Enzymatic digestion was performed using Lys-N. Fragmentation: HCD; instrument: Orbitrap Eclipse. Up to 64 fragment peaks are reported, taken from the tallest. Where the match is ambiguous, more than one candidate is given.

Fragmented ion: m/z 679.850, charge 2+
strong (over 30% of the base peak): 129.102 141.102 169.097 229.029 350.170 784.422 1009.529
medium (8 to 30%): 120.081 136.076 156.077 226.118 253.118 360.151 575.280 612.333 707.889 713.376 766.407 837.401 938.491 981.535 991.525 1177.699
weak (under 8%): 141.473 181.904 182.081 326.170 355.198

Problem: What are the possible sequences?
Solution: KSAPEVTAPGAPAY
Match probability: 99%
Other possibilities: none found

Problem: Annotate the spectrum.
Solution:
| m/z | ion |
|---|---|
| 182.081 | y_1 |
| 253.118 | y_2 |
| 350.170 | y_3 |
| 575.280 | y_6 |
| 612.333 | b_6 |
| 713.376 | b_7 |
| 784.422 | b_8 |
| 938.491 | b_10 |
| 1009.529 | b_11 |
| 766.407 | b_8-H2O |
| 991.525 | b_11-H2O |
| 981.535 | a_11 |
| 141.102 | internal-AP-CO |
| 169.097 | internal-AP |
| 226.118 | internal-APG |
| 326.170 | internal-PEV |
| 136.076 | Y immonium |

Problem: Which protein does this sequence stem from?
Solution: Unconventional myosin-Va (MYO5A, Q9Y4I1), residues 1232 to 1245.

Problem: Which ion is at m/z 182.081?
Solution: The ion y_1 gives the peak at m/z 182.081; it corresponds to the last residue (Y), charge 1+.

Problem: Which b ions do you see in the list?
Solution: b6, b7, b8, b10 and b11.

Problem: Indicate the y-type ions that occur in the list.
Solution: y1, y2, y3 and y6.